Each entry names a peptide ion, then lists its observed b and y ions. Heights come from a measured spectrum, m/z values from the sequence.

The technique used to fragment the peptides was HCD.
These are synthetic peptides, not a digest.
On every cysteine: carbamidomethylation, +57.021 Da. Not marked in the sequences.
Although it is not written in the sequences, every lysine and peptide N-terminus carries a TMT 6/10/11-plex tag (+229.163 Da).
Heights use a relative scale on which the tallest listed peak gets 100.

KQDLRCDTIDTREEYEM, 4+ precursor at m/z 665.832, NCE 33
> 150.058 = 30 y1
> 279.101 = 3 y2
> 294.218 = 7 b1^2
> 358.247 = 2 b2^2
> 367.238 = 7 b5^3
> 415.760 = 100 b3^2
> 458.924 = 90 b7^3
> 492.606 = 8 b8^3
> 530.301 = 6 b9^3
> 550.353 = 3 b5^2
> 568.643 = 65 b10^3
> 587.428 = 3 b1
> 602.326 = 8 b11^3
> 630.368 = 7 b6^2
> 654.359 = 4 b12^3
> 687.882 = 6 b7^2
> 740.388 = 13 b14^3
> 794.742 = 10 b15^3
> 830.514 = 10 b3
> 837.757 = 19 b16^3
> 852.461 = 8 b10^2
> 915.904 = 18 y14^2
> 957.398 = 23 y7
> 1072.425 = 4 y8
> 1185.509 = 2 y9
> 1286.557 = 10 y10

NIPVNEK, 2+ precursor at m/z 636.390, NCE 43
> 344.213 = 100 b1
> 376.276 = 20 y1
> 457.297 = 29 b2
> 505.318 = 8 y2
> 554.350 = 3 b3
> 619.361 = 18 y3
> 653.418 = 2 b4
> 718.430 = 4 y4
> 815.482 = 35 y5
> 896.504 = 2 b6

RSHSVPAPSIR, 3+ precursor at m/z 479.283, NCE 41
> 175.119 = 68 y1
> 193.639 = 4 b1^2
> 236.648 = 7 y4^2
> 288.203 = 8 y2
> 305.685 = 7 b3^2
> 349.201 = 26 b4^2
> 375.235 = 8 y3
> 386.271 = 7 b1
> 398.735 = 14 b5^2
> 447.261 = 16 b6^2
> 472.288 = 45 y4
> 482.780 = 29 b7^2
> 543.325 = 22 y5
> 640.378 = 100 y6
> 739.446 = 7 y7
> 796.463 = 9 b5
> 826.478 = 7 y8
> 964.553 = 7 b7

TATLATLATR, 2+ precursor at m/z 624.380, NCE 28
> 175.119 = 100 y1
> 276.167 = 9 y2
> 331.218 = 69 b1
> 347.204 = 11 y3
> 402.255 = 37 b2
> 460.288 = 5 y4
> 503.303 = 23 b3
> 561.336 = 9 y5
> 616.387 = 17 b4
> 632.373 = 14 y6
> 687.424 = 15 b5
> 745.457 = 9 y7
> 788.472 = 20 b6
> 846.504 = 14 y8
> 901.556 = 10 b7
> 917.541 = 24 y9
> 972.593 = 16 b8
> 1073.640 = 8 b9

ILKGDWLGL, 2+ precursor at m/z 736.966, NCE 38
> 189.123 = 2 y2
> 343.254 = 12 b1
> 435.812 = 2 b4^2
> 456.338 = 4 b2
> 493.326 = 100 b5^2
> 586.366 = 19 b6^2
> 642.908 = 11 b7^2
> 671.418 = 5 b8^2
> 985.645 = 2 b5
> 1017.593 = 2 y7
> 1130.677 = 3 y8